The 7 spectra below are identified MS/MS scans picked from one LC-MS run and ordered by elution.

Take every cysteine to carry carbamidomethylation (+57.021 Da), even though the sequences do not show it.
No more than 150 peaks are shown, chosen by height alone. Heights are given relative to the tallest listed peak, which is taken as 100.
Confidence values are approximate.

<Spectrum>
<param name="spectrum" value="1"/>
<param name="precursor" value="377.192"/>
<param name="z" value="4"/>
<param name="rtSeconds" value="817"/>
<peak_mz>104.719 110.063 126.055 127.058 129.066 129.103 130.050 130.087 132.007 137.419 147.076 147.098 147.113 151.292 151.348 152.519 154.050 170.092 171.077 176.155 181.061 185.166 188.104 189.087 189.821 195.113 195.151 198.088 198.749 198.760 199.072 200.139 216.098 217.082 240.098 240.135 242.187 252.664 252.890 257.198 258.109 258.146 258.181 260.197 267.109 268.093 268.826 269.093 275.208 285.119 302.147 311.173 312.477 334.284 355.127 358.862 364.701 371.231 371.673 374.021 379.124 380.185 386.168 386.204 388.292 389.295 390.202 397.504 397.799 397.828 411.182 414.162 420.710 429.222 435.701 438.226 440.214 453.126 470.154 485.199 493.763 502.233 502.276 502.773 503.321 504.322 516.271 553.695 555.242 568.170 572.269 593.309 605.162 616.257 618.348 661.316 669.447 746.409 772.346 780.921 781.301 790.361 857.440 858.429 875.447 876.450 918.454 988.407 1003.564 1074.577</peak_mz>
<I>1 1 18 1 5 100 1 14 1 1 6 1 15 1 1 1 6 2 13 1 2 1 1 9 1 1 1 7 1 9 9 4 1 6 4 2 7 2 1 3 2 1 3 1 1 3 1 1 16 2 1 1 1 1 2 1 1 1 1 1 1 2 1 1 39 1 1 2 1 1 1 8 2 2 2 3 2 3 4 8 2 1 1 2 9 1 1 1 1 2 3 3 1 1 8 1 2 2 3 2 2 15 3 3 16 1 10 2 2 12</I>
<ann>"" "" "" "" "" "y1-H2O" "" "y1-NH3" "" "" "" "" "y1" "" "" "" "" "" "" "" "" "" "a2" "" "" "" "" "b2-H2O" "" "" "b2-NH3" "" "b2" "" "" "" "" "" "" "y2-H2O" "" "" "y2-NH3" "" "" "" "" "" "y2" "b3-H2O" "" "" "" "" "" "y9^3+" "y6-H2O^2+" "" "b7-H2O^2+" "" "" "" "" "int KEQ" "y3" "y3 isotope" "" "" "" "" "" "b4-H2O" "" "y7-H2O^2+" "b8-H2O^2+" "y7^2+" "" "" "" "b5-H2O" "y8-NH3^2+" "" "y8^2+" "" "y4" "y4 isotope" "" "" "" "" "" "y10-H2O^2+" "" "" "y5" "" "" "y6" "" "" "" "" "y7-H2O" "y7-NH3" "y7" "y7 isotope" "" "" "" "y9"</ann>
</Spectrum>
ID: QSSEAKEQDDLKK
Match confidence: 0.99
PTMs: none | Bonds covered: 10 of 12 | Neutral mass: 1504.739 Da | Residues the ladder does not order: Q1-S2, S3-E4

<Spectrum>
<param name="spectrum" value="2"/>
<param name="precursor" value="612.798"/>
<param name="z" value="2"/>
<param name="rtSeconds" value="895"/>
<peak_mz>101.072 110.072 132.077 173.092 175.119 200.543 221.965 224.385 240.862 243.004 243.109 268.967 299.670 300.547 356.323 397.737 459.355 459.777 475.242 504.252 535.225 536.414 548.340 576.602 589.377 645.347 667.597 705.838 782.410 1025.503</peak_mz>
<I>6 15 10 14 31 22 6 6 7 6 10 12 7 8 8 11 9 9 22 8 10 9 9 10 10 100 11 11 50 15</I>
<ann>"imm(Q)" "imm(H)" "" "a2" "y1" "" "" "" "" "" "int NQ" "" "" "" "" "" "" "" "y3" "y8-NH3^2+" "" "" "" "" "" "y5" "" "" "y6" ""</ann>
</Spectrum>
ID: AENQHGIYHR
Match confidence: 0.90
PTMs: none | Bonds covered: 4 of 9 | Neutral mass: 1223.581 Da | Residues the ladder does not order: A1-Q4, G6-I7, Y8-H9

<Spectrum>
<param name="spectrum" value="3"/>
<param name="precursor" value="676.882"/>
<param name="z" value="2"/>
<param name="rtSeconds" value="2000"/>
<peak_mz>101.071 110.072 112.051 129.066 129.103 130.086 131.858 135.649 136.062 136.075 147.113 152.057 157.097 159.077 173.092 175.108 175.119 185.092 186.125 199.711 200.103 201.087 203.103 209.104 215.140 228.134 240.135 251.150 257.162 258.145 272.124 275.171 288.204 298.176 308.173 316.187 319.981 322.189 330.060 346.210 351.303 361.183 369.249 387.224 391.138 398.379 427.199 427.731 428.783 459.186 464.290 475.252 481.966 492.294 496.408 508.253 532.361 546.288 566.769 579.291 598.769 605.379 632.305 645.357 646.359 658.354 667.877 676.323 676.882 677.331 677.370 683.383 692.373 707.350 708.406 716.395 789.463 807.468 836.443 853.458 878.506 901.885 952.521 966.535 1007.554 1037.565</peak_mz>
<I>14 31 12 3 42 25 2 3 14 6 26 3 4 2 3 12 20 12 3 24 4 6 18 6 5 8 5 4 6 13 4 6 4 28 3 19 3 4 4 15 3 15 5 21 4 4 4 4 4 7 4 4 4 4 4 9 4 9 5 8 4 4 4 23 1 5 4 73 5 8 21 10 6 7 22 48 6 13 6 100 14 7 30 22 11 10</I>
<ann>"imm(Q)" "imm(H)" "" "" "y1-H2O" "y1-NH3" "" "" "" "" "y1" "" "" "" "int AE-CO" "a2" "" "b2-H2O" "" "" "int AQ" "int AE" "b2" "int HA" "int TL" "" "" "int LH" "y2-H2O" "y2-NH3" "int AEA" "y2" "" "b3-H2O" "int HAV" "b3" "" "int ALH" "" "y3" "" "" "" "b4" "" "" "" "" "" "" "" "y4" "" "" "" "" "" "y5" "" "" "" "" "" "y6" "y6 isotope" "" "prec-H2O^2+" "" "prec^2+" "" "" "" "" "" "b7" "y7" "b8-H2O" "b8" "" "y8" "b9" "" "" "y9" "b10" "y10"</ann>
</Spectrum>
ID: TTLALHAVAEAQK
Match confidence: 0.99
PTMs: none | Bonds covered: 11 of 12 | Neutral mass: 1351.749 Da | Residues the ladder does not order: none

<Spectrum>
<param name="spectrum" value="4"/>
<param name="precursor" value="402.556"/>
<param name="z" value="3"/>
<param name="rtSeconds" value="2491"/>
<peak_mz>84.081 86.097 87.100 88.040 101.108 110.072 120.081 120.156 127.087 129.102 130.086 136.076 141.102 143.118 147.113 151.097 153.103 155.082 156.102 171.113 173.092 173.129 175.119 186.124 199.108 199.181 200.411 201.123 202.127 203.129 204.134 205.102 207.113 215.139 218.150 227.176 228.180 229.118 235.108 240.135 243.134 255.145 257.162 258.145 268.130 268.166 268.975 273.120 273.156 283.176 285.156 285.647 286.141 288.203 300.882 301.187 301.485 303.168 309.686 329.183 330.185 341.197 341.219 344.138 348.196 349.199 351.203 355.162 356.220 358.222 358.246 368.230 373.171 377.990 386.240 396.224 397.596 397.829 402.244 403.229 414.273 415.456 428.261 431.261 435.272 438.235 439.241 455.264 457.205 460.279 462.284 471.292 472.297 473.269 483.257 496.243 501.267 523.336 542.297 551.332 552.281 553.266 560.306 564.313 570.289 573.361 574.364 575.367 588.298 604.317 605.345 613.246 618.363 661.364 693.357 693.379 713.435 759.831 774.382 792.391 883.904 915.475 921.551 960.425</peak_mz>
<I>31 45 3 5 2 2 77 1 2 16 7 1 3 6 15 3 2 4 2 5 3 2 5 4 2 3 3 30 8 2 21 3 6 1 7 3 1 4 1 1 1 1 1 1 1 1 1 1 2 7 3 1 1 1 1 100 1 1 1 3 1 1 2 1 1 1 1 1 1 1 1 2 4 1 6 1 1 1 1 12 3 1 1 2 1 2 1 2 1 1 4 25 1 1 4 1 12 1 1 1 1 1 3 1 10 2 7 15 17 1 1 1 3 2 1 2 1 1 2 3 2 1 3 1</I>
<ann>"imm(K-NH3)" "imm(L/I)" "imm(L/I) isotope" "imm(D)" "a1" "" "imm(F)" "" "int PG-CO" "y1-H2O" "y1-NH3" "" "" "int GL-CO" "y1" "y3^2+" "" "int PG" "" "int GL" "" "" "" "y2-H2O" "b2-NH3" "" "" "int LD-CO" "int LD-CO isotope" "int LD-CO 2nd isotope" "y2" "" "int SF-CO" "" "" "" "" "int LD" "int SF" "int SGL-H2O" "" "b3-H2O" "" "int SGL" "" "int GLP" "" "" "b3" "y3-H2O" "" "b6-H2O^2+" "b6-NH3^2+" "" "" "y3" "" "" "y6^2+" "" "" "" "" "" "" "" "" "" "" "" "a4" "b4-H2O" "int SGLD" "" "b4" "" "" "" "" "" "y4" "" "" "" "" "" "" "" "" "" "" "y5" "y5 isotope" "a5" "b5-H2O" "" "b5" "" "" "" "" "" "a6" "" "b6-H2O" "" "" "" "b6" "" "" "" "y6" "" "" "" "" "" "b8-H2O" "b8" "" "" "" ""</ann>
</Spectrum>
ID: KSGLDSFGLPGK
Match confidence: 0.99
PTMs: none | Bonds covered: 9 of 11 | Neutral mass: 1204.646 Da | Residues the ladder does not order: K1-G3

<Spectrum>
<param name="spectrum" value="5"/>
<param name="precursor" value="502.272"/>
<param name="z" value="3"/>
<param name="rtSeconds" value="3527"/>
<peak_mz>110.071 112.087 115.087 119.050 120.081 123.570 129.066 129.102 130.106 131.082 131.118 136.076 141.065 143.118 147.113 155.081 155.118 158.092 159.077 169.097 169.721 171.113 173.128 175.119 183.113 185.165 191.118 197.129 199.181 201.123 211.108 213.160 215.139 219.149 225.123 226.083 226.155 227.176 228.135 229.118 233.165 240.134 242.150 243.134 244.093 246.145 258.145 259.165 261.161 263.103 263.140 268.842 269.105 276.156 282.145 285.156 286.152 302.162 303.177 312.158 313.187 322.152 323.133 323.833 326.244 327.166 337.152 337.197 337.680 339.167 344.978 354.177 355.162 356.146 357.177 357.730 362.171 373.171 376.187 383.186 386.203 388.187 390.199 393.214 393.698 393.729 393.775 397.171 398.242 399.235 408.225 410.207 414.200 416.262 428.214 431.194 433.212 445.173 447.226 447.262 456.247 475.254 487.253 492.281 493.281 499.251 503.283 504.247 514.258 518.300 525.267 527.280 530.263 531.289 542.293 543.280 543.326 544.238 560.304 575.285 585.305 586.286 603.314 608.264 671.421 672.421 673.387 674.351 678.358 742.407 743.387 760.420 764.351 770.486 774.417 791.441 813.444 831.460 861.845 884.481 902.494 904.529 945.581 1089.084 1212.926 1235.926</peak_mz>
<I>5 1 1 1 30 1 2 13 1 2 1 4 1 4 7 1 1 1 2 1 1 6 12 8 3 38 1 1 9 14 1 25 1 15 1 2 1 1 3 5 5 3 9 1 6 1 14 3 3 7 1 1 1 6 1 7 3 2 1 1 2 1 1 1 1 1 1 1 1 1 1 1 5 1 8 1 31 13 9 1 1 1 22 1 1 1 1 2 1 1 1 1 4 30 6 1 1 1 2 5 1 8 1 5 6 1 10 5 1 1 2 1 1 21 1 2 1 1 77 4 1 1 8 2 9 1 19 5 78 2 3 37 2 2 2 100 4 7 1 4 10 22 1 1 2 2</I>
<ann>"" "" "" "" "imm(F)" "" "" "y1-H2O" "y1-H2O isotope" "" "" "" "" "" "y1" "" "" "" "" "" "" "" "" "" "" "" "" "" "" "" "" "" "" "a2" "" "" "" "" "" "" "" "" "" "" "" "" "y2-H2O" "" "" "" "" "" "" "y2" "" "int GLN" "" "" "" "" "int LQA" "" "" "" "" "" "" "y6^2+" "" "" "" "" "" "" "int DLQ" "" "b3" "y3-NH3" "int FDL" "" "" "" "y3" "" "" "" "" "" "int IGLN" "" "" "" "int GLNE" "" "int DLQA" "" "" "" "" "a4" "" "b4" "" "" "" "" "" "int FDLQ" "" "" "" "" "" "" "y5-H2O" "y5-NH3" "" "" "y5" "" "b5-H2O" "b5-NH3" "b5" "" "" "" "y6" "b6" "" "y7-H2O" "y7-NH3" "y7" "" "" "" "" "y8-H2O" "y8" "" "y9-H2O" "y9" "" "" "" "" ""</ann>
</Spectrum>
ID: VFDLQAASIGLNEK
Match confidence: 0.99
PTMs: none | Bonds covered: 10 of 13 | Neutral mass: 1503.794 Da | Residues the ladder does not order: V1-D3, G10-L11

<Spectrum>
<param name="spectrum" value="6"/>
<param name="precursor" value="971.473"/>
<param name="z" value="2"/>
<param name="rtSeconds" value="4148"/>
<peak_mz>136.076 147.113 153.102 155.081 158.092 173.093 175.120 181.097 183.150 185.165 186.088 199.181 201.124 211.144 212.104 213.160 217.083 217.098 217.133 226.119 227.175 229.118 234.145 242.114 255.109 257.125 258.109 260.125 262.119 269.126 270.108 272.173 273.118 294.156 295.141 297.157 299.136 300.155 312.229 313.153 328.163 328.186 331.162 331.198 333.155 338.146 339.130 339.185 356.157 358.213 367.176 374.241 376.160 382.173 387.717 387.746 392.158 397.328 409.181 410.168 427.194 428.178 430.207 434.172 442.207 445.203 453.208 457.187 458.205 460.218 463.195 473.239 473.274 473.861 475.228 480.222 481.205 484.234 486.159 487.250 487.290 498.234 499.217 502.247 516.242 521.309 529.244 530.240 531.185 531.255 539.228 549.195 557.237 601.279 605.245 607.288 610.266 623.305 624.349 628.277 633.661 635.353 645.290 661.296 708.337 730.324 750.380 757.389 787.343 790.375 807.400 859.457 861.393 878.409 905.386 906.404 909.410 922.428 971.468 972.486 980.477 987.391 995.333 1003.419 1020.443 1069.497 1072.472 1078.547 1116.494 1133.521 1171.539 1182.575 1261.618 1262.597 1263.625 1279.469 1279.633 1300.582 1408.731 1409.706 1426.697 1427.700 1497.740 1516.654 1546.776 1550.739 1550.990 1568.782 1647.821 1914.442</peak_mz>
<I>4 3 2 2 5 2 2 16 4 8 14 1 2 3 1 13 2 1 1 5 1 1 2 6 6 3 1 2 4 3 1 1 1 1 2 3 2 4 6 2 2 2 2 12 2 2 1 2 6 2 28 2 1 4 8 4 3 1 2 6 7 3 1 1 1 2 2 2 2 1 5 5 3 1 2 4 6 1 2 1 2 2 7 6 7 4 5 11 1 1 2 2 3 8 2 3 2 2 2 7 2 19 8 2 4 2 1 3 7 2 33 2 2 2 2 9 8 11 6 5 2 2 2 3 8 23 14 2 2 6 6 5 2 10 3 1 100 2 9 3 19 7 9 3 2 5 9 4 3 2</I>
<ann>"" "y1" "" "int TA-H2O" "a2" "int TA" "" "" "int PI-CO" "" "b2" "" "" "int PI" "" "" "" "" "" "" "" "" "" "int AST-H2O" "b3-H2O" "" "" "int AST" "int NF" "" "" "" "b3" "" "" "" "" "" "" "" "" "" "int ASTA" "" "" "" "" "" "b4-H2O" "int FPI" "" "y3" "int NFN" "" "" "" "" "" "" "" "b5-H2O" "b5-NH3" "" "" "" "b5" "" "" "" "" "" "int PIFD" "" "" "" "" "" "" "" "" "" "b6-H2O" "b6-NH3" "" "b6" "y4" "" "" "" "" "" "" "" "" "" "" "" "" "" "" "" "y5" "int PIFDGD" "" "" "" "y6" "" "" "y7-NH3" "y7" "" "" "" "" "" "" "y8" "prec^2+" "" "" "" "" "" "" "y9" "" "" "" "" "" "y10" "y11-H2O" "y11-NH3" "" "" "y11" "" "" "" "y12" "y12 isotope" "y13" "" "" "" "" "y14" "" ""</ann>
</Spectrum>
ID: NASTAAFPIFDGDNFNIK
Match confidence: 0.99
PTMs: none | Bonds covered: 15 of 17 | Neutral mass: 1940.931 Da | Residues the ladder does not order: N1-A2, N16-I17

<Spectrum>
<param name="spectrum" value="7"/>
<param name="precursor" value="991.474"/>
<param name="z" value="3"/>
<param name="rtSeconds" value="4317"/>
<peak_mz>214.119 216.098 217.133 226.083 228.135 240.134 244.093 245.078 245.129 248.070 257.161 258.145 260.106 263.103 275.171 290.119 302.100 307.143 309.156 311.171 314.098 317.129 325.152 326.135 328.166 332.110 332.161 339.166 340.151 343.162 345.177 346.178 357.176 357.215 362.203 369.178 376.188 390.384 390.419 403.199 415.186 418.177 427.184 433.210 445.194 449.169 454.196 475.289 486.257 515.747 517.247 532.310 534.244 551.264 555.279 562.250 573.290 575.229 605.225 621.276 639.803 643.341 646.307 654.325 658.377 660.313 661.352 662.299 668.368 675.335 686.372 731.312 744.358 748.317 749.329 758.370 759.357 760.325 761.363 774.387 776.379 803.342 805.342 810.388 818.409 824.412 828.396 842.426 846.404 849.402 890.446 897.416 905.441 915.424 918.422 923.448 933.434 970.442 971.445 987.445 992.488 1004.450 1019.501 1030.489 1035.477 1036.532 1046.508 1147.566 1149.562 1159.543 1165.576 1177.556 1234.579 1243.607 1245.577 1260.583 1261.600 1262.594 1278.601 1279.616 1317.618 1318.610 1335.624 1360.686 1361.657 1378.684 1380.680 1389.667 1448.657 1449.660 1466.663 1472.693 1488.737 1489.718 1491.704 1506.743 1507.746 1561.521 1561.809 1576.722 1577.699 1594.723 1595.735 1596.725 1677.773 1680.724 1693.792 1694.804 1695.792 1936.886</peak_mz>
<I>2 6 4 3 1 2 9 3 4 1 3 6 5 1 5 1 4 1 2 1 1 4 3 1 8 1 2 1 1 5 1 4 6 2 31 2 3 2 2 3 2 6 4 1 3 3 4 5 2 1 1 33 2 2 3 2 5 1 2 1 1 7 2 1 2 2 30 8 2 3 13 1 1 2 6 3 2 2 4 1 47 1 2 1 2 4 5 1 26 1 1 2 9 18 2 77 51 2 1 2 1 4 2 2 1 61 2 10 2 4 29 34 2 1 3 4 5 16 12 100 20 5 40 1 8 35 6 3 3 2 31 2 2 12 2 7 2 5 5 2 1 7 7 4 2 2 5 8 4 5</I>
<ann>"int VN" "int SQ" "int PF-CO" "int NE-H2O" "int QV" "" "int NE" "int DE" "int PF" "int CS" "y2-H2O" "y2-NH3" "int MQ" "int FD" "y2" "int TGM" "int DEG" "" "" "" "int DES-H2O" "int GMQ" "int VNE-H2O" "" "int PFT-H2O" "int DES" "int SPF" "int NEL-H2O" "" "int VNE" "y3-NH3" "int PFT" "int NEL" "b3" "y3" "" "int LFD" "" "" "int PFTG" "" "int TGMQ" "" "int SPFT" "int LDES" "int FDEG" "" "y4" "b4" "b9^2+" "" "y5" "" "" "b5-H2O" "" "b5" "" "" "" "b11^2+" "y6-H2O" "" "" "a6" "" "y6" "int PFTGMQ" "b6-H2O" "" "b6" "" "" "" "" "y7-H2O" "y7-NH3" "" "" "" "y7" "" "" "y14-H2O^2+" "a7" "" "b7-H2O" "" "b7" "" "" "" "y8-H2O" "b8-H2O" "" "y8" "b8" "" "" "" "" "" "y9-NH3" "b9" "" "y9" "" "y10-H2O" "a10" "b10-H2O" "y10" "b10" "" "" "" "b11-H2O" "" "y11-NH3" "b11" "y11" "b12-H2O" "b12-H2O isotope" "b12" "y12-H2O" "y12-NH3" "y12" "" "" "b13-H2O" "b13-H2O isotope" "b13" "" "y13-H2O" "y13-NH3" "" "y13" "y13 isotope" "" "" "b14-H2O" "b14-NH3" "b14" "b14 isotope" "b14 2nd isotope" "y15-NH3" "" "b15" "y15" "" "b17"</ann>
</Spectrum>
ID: KLDESLCSPFTGMQVNELFDEGLSQK
Match confidence: 0.99
PTMs: only the fixed ones | Bonds covered: 22 of 25 | Neutral mass: 2971.400 Da | Residues the ladder does not order: K1-D3, Q25-K26

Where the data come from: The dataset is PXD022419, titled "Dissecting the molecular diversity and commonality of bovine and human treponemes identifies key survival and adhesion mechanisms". Sample details: organism: Treponema phagedenis; material: cell pellet. Proteins were digested with trypsin. Acquired on Q Exactive.